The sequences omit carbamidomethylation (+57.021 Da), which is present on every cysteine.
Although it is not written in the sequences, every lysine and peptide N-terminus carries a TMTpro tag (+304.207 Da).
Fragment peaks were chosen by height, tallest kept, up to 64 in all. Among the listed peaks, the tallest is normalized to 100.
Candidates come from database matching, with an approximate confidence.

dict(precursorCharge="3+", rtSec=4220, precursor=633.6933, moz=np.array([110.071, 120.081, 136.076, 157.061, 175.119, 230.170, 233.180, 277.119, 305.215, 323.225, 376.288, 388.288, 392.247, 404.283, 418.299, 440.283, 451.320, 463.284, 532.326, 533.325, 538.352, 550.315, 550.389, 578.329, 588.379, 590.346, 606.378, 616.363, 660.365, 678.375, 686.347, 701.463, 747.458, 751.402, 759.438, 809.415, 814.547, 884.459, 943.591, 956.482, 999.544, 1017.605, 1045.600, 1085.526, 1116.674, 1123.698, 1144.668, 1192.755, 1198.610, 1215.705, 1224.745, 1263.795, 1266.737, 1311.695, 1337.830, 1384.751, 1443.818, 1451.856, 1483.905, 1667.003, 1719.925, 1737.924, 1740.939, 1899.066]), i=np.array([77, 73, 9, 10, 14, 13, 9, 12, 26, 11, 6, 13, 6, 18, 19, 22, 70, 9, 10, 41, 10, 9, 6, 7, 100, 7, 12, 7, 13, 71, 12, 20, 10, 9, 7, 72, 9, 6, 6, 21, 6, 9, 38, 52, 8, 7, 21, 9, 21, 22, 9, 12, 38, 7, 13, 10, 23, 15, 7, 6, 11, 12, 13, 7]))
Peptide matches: {"SASQMFELIHK": "99%"}
Modified residues: only the fixed ones | Molecular formula: C73[13C]14H141N17[15N]4O23S | Monoisotopic mass: 1898.0581 Da | Precursor mass error: -0.0 ppm | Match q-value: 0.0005 | From protein: Dishevelled associated activator of morphogenesis 2 (Daam2, A0A0G2K988) | Protein's organism: Rattus norvegicus | Order taken from the database: none
Peak labels: 451.320 = y1, 588.379 = y2, 701.463 = y3, 814.547 = y4, 943.591 = y5, 392.247 = b1, 463.284 = b2, 550.315 = b3, 678.375 = b4, 809.415 = b5, 956.482 = b6, 1085.526 = b7, 1198.610 = b8, 1311.695 = b9, 660.365 = b4-H2O, 1899.066 = precursor, 277.119 = int(FE), 110.071 = imm H, 120.081 = imm F, 305.215 = tag ion

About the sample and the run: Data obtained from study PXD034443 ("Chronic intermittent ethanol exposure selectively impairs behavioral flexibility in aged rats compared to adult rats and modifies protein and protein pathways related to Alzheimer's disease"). Sample organism: Rattus norvegicus. Recorded for this sample: material: hippocampus; time: aged (70 weeks old at start); tmt mix: ethanol gavage and water gavage rats; fraction: 13. Enzyme used for proteolysis: trypsin. The instrument used was Q Exactive HF.